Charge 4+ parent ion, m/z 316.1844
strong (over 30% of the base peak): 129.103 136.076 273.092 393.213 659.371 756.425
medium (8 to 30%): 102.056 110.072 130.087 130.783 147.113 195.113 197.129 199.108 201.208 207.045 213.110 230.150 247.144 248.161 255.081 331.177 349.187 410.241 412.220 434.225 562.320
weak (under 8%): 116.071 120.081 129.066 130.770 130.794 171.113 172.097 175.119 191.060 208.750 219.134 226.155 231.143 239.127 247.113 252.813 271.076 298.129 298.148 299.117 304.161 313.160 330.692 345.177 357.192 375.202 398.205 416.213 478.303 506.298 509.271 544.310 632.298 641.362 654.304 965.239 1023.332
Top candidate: KTYIPPKGETK [99%]
Modified residues: none | Monoisotopic mass: 1260.7078 Da | Precursor error: +0.6 ppm | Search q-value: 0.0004 | Order not fixed by the main ion series: K1-T2, G8-E9
Peaks accounted for: y6 at 659.371; y7 at 756.425; y1-H2O at 129.103; b3 at 393.213; imm(Y) at 136.076; y4 at 434.225; y5 at 562.320; y1 at 147.113; y2 at 248.161; y1-NH3 at 130.087; b2 at 230.150; int PKGE at 412.220; int PP at 195.113; imm(E) at 102.056; int PPKGE at 509.271; int PK at 226.155; y7^3 at 252.813; y2-NH3^2 at 116.071; a4 at 478.303; b3-H2O at 375.202; y6-H2O at 641.362; b4 at 506.298; y4-H2O at 416.213; y5-H2O at 544.310

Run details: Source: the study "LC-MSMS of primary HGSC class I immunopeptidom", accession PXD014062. Sampled organism(s): Homo sapiens. Conditions of this sample: material: ovarian tumor tissue; clinical group: high-grade serous ovarian carcinoma; extract: MHC class I immunoprecipitated peptides (W6/32). These peptides were analyzed without prior protease digestion. The instrument used was Q Exactive HF.